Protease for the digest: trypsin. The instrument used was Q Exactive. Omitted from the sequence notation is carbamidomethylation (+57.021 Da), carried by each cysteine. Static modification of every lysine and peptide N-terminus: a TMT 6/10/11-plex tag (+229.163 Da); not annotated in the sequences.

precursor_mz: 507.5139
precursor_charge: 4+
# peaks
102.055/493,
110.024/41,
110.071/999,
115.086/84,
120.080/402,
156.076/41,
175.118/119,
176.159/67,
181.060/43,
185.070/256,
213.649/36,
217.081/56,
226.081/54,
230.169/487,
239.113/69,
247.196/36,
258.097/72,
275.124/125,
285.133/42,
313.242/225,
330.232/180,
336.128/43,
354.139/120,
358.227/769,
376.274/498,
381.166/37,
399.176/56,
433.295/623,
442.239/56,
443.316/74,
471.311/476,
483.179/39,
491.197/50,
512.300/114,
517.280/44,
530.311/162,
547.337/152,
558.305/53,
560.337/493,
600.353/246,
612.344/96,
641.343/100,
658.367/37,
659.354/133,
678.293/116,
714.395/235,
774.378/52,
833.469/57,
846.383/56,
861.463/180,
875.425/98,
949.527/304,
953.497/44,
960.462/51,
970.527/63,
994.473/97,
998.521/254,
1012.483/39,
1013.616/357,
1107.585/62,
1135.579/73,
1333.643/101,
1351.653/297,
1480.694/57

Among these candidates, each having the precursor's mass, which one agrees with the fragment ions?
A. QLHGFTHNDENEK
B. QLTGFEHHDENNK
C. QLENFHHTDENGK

QLENFHHTDENGK, listed as C. b and y ion matches: 3 for A, 3 for B and 12 for C.

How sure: almost certain
Fragment ions: 102.06 imm. E, 110.07 imm. H, 120.08 imm. F, 217.08 TD internal, 230.17 whole tag, 239.11 HT internal, 275.12 HH internal, 285.13 FH internal, 330.23 a1, 336.13 HTD-H2O internal, 354.14 HTD internal, 358.23 b1, 376.27 y1, 399.18 NFH internal, 433.30 y2, 443.32 a2, 471.31 b2, 483.18 HTDE internal, 491.20 HHTD internal, 530.31 y3-NH3, 547.34 y3, 600.35 b3, 658.37 y4-H2O, 659.35 y4-NH3, 714.40 b4, 774.38 y5-NH3, 833.47 a5, 861.46 b5, 875.43 y6-NH3, 970.53 a6, 998.52 b6, 1012.48 y7-NH3, 1107.59 a7, 1135.58 b7, 1333.64 b9-H2O, 1351.65 b9, 1480.69 b10